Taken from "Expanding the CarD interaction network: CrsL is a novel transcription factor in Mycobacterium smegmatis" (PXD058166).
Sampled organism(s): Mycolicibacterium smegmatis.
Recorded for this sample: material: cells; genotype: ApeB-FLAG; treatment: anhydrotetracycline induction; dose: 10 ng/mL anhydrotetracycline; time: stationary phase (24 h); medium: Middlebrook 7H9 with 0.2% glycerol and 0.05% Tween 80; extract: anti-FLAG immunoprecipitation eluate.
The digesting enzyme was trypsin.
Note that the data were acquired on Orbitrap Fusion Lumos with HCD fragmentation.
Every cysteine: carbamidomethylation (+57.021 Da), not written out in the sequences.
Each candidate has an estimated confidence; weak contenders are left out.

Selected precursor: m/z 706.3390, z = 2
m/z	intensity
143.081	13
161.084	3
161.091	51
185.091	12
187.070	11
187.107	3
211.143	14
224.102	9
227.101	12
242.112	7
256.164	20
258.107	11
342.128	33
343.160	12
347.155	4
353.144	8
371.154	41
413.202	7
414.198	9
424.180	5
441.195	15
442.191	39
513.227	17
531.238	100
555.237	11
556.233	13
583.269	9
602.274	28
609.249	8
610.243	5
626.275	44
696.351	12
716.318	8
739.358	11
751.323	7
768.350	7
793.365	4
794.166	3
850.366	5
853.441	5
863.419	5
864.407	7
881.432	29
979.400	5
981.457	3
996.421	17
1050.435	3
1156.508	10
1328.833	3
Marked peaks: {"y6": 531.238, "y2": 161.091, "int(PEDVNA)": 626.275, "int(PSGE)": 371.154, "int(PSGEA)": 442.191, "int(PED)": 342.128, "b9": 881.432, "y7": 602.274, "b3": 256.164, "y6-H2O": 513.227, "int(PEDV)": 441.195, "int(LP)": 211.143, "b2": 143.081, "int(PE)": 227.101, "b7": 696.351, "int(PS)": 185.091, "int(GEA)": 258.107, "int(PEDVN)": 555.237, "int(GE)": 187.070, "y12": 1156.508, "int(PSG-H2O)": 224.102, "y8": 716.318, "int(PSG)": 242.112, "b9-NH3": 864.407, "b9-H2O": 863.419, "a9": 853.441, "y4": 347.155, "b8-NH3": 793.365}
Possible identities:
1) AALPEDVNAPSGEAA - confident, 99%
Modifications: none
Monoisotopic mass: 1410.6627 Da
Error: +0.5 ppm
Explained intensity: 79%
Cleavages seen: 7 of 14
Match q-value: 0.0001
Protein: Large ribosomal subunit protein bL20 (rplT, A0QYU6)
Species: Mycolicibacterium smegmatis
Measured neutral mass: 1410.663 Da